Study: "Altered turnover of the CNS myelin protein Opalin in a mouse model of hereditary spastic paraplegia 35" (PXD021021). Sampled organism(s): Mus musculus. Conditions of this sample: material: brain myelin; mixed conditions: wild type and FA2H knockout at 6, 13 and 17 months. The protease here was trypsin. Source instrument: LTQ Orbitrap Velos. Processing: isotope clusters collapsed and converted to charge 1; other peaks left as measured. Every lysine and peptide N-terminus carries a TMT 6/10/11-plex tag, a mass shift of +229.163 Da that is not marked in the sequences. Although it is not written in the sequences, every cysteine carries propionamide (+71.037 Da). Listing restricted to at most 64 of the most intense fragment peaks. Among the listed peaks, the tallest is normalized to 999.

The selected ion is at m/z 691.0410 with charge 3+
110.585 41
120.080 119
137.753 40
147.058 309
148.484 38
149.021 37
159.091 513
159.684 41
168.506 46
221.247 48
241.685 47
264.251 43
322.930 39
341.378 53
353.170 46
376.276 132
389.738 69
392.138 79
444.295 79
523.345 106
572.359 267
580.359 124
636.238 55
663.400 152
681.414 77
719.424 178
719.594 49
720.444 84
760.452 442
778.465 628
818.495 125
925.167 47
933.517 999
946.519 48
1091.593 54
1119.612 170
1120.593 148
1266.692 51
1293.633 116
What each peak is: 376.276 y1 | 523.345 y2 | 580.359 y3 | 681.414 y4 | 778.465 y5 | 389.738 y5++ | 444.295 b2 | 572.359 b3 | 719.424 b4 | 818.495 b5 | 933.517 b6 | 1119.612 b7 | 1293.633 b8 | 663.400 y4-H2O | 760.452 y5-H2O | 1120.593 y7-H2O | 120.080 F immonium | 159.091 W immonium
Proposed peptide: TIQFVDWCPTGFK (confidence 0.99)
Modifications: only the fixed ones
Mass error: -0.1 ppm
Share of listed intensity explained: 77%
Cleavages seen: 11 of 12